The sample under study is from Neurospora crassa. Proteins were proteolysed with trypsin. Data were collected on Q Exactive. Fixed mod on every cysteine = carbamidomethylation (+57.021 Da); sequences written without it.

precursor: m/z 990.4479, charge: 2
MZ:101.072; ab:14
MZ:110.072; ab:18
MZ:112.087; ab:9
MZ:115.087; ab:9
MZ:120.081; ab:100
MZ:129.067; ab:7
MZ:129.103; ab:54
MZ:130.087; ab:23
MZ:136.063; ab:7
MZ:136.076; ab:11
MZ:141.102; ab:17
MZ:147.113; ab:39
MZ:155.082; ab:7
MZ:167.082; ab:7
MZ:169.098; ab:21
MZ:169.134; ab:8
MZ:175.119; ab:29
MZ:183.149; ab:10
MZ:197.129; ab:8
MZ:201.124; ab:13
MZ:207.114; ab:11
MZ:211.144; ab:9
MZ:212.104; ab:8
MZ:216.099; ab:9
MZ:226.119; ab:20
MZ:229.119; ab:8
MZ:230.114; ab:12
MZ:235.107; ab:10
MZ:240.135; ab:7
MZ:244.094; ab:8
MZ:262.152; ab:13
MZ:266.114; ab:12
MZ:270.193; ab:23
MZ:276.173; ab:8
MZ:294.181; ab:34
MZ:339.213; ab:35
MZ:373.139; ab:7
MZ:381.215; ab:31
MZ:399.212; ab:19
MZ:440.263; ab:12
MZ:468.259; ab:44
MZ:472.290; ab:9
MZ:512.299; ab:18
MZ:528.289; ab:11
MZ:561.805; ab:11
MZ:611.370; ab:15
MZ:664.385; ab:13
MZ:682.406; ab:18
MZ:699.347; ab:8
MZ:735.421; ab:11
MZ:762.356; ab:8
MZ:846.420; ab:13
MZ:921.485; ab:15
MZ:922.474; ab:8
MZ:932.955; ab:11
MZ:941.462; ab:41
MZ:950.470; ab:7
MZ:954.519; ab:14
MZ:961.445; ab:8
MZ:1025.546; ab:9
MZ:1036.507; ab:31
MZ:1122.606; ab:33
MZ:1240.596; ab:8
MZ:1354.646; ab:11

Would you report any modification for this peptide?
Yes. On the peptide: phosphorylation on S3.

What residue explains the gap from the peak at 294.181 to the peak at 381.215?
A residue mass of 87.032, that of serine (S), matches the observed gap of 87.034.

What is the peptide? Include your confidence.
RLS(+79.97)EPVAADDFGNFSFK - firm

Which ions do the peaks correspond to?
- 120.081: imm(F)
- 129.103: y1-H2O
- 468.259: b4-H3PO4
- 941.462: parent-H3PO4 2+
- 147.113: y1
- 339.213: b3-H3PO4
- 294.181: y2
- 1036.507: b10-H3PO4
- 381.215: y3
- 130.087: y1-NH3
- 270.193: b2
- 921.485: b9-H3PO4
- 664.385: b6-H3PO4
- 846.420: y7
- 207.114: internal FS-CO
- 528.289: y4
- 1354.646: b13-H3PO4
- 735.421: b7-H3PO4
- 235.107: internal FS
- 112.087: imm(R-NH3)
- 276.173: y2-H2O
- 169.134: internal PV-CO
- 197.129: internal PV
- 961.445: y8
- 762.356: b6
- 1240.596: b12-H3PO4
- 699.347: y6
- 373.139: internal AADD

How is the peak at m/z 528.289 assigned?
You are looking at y4 at m/z 528.289, which corresponds to the last 4 residues (FSFK), charge 1+.